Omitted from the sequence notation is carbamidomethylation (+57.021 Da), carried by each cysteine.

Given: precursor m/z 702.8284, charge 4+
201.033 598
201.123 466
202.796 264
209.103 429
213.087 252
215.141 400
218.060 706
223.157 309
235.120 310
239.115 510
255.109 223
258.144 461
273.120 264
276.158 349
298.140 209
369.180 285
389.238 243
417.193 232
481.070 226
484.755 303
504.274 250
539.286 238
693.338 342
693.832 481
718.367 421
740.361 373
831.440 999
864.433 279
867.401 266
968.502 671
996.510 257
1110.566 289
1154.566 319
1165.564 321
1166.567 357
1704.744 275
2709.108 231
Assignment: GCGQSTPHAELEANTTWHLVDDIEK, 90%
Mods: only the fixed ones; Monoisotopic mass: 2807.2821 Da; Intensity explained: 41%; Neutral mass: 2807.284 Da; Residues whose order the peaks leave open: G1-C2, G3-T16, V20-D21, E24-K25
Fragment ions:
- 276.158: y2
- 389.238: y3
- 504.274: y4
- 718.367: y6
- 831.440: y7
- 968.502: y8
- 484.755: y8^2+
- 1154.566: y9
- 864.433: y23^3+
- 218.060: b2
- 258.144: y2-H2O
- 255.109: internal GQS-H2O
- 273.120: internal GQS

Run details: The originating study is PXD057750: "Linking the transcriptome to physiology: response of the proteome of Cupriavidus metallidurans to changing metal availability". Organism(s): Cupriavidus metallidurans CH34. Ultrasonication, ultracentrifugation into soluble and membrane fractions, SP3 digestion with trypsin/Lys-C, C18 cleanup; 180 min nanoLC gradient, Orbitrap Exploris 480 with FAIMS, label-free. Experimental condition: medium: Tris-buffered mineral salt medium with sodium gluconate. Digested with trypsin. The mass spectrometer used was Orbitrap Exploris 480, with HCD as the fragmentation method.